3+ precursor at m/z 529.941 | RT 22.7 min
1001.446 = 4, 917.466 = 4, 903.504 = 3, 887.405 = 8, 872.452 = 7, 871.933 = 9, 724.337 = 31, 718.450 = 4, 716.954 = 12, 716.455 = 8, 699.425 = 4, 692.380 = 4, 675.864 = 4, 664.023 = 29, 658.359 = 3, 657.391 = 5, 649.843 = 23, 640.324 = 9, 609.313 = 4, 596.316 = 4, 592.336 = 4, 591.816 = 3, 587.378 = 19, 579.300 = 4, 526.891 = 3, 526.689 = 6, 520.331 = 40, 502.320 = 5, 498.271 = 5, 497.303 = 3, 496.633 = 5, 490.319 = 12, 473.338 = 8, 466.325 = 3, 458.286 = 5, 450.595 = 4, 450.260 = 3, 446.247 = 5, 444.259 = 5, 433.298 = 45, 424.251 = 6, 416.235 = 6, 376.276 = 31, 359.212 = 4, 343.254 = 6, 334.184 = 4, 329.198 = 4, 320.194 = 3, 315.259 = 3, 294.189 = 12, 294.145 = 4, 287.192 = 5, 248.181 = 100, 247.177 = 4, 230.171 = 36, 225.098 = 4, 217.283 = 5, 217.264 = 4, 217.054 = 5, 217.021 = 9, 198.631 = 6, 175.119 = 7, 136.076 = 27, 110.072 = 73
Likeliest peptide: [TMT6plex]-ESYDYNPNK[TMT6plex]
Chance of being right: 0.99
Other possibilities: none
Molecular formula: C65[13C]8H108N14[15N]2O23
Calculated monoisotopic mass: 1586.7982 Da
Share of listed intensity explained: 26%
Bond coverage: 8 of 8
Protein match: Polycomb protein EED (Eed, A0A8J8YPE2)
Neutral mass: 1586.801 Da
Residues whose order the peaks leave open: none
Assignments: {"136.076": "Imm-Y", "230.171": "tag ion", "294.189": "y(3)^2", "359.212": "b(1)", "376.276": "y(1)", "446.247": "b(2)", "490.319": "y(2)", "587.378": "y(3)", "609.313": "b(3)", "724.337": "b(4)", "887.405": "b(5)", "1001.446": "b(6)"}

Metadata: The sample was obtained from Rattus norvegicus. Sample details: material: adenohypophysis; multiplexed conditions: negative control and GnRH (gonadorelin) treated. Digestion was done with trypsin. MS2 spectra: HCD, acquired on Q Exactive HF.